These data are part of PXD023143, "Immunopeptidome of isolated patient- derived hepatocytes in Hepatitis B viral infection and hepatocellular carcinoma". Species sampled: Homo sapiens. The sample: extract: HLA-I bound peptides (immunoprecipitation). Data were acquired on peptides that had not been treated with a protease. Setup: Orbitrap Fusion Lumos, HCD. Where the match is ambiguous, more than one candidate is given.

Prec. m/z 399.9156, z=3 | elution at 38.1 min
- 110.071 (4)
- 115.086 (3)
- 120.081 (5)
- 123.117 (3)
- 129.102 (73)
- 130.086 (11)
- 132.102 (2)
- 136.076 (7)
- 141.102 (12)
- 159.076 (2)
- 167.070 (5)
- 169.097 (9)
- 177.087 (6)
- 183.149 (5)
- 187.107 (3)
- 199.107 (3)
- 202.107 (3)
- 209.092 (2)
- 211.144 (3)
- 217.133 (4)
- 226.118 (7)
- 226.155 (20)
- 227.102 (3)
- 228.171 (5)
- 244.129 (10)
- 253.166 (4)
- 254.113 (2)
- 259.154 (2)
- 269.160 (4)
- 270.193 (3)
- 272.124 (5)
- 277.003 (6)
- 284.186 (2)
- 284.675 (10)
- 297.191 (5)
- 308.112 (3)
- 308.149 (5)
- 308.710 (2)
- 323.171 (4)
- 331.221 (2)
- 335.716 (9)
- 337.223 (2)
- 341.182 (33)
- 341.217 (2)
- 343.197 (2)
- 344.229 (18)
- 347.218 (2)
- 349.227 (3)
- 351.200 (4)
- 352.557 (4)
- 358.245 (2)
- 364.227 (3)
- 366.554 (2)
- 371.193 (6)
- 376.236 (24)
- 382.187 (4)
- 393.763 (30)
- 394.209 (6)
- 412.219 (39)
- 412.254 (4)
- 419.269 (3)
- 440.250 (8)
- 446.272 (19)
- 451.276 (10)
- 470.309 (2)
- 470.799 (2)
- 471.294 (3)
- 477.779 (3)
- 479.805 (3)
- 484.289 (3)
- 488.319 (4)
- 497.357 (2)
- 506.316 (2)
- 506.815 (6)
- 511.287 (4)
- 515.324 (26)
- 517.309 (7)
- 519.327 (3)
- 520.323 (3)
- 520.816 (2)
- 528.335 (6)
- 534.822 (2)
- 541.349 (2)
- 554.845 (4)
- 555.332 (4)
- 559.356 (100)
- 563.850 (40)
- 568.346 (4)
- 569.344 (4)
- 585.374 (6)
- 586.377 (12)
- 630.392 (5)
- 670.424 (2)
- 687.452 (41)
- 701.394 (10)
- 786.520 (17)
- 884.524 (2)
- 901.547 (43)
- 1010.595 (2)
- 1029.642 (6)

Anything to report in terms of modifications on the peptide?
Nope.

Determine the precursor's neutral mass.
Multiplying (m/z − 1.00728) by 3 gives a neutral mass of 1196.725 Da.

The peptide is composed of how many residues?
A total of 11 residues.

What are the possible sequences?
APKDVKIRISA
Posterior probability: 0.99

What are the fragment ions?
141.10  a2
159.08  y2-H2O
169.10  b2
177.09  y2
226.16  internal PK
228.17  internal VK
244.13  internal KD
270.19  internal IR
297.19  b3
335.72  y6-NH3^2
341.18  internal PKD
343.20  internal KDV
344.23  y6^2
376.24  y10^3
393.76  y7^2
394.21  b4-H2O
412.22  b4
440.25  internal PKDV
446.27  y4
451.28  y8^2
470.31  internal IRIS
471.29  internal KDVK
497.36  internal VKIR
506.32  y9-H2O^2
506.82  y9-NH3^2
511.29  b5
515.32  y9^2
541.35  y5-H2O
554.85  b10^2
555.33  y10-NH3^2
559.36  y5
563.85  y10^2
568.35  internal PKDVK
670.42  y6-NH3
687.45  y6
786.52  y7
884.52  y8-NH3
901.55  y8
1029.64  y9